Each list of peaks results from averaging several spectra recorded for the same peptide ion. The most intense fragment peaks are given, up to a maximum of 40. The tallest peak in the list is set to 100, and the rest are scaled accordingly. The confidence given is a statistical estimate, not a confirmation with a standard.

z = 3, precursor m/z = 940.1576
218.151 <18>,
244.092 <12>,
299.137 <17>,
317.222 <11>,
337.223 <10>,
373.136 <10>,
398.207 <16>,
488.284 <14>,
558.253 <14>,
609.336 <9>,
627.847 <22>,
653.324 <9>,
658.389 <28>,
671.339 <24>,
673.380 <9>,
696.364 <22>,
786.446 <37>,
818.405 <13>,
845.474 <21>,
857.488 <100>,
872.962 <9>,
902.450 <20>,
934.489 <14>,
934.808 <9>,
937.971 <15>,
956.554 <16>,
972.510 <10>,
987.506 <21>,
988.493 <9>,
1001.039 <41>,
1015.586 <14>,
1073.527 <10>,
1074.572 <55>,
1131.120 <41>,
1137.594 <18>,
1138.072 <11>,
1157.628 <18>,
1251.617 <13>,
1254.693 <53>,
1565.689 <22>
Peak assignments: 218.151 y(2) +AK, 317.222 y(3) +V, 673.380 y(7), 845.474 y(9) +TA, 1015.586 y(11) +AV, 972.510 y(20)²⁺, 1001.039 y(21)²⁺ +G, 1074.572 y(22)²⁺ +F, 1131.120 y(23)²⁺ +L, 244.092 b(3) +AGD, 373.136 b(4) +E, 558.253 b(6) +GK, 671.339 b(7) +L, 818.405 b(8) +F, 902.450 b(18)²⁺, 937.971 b(19)²⁺ +A, 987.506 b(20)²⁺ +V, 1073.527 b(22)²⁺ +TA, 1137.594 b(24)²⁺ +AG, 1251.617 b(26)²⁺ +VE, 653.324 b(7)-H2O, 934.489 prec-NH3³⁺, 934.808 prec-NH3³⁺ iso1
Suggested sequence: AGDEGKLFGSIGTRDIADAVTAAGVEVAK, probability 90%
PTMs: none; Chemical formula: C121H200N34O43; Calculated monoisotopic mass: 2817.4509 Da; Matched intensity: 51%; Species: Escherichia coli

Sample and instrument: The sample is from Escherichia coli. MS2 fragmentation method: HCD.